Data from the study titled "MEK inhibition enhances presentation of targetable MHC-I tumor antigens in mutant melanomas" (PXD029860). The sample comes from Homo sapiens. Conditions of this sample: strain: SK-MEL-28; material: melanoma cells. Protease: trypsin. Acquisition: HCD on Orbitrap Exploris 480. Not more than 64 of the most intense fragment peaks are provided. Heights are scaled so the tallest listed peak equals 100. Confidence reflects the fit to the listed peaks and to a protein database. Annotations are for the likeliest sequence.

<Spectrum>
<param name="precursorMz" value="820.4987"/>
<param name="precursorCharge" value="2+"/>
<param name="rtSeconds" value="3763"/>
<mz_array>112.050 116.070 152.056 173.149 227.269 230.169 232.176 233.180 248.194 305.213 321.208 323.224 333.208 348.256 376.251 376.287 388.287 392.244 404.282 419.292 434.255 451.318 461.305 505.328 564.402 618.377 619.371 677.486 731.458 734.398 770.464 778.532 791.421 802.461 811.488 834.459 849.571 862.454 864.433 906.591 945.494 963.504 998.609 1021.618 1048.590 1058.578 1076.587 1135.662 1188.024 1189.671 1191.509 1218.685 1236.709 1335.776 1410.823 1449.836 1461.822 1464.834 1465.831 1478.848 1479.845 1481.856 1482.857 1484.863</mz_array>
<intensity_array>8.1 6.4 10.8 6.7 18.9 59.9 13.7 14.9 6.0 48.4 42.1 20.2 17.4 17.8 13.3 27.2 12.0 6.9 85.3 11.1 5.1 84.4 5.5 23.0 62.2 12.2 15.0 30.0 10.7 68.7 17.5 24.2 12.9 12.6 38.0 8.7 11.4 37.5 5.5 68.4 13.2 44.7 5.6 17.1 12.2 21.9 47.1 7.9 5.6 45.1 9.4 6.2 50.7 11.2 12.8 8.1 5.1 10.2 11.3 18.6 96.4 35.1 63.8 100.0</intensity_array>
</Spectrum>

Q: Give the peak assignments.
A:
  451.32 y1
  564.40 y2
  677.49 y3
  778.53 y4
  849.57 y5
  906.59 y6
  1021.62 y7
  1135.66 y8
  505.33 b2
  619.37 b3
  734.40 b4
  791.42 b5
  862.45 b6
  963.50 b7
  1076.59 b8
  1189.67 b9
  945.49 b7-H2O
  1058.58 b8-H2O
  834.46 a6
  1048.59 a8
  811.49 prec-H2O(2+)
  305.21 whole tag

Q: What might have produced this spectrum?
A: (tmtpro)-ISNDGATILK(tmtpro) (prob. 95%)

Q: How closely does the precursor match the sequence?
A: The m/z should be 820.4974 in theory, so the error is +1.6 ppm.

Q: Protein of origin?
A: T-complex protein 1 subunit eta (CCT7, Q99832), residues 58 to 67.

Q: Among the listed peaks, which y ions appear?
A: y1, y2, y3, y4, y5, y6, y7 and y8.

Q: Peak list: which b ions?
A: b2, b3, b4, b5, b6, b7, b8 and b9.